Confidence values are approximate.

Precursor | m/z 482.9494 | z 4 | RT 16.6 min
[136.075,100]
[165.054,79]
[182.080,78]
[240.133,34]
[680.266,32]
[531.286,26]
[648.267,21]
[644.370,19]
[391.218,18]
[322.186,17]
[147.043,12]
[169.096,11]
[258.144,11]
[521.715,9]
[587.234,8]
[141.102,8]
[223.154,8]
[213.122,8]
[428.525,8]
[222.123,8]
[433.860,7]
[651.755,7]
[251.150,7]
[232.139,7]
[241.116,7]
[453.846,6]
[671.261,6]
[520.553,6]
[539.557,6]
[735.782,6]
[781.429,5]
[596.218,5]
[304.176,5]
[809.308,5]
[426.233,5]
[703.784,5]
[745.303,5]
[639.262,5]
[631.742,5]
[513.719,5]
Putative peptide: KEPAMGGHGHSHGM(+15.99)EGMY
Probability: 0.40
Other contenders: KEPAM(+15.99)GGHGHSHGMEGMY [0.35]; KEPAMGGHGHSHGMEGM(+15.99)Y [0.10]
The fragments leave the site open.
Source protein: Chaperonin GroEL (groEL, A0A0K2G9S5) | Observed mass: 1927.768 Da
Fragment annotation for the leading candidate: {"182.08": "y1", "258.14": "b2", "426.23": "b4", "428.53": "b13+++", "520.55": "b15+++", "539.56": "b16+++", "240.13": "b2-H2O", "241.12": "b2-NH3", "169.10": "b3-H2O++", "136.08": "Imm-Y"}

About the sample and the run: Species: Nitrospira moscoviensis. Recorded for this sample: run type: fraction series; strain: M-1; genome: NZ_CP011801.1; material: cells; medium: NOB mineral salts medium with nitrite; setting: membrane bioreactor, steady state; extract: soluble protein fraction, high pH reversed-phase fractionated; fraction: high pH fraction 3. Cleavage enzyme: trypsin. Measurements were performed with Q Exactive as the instrument.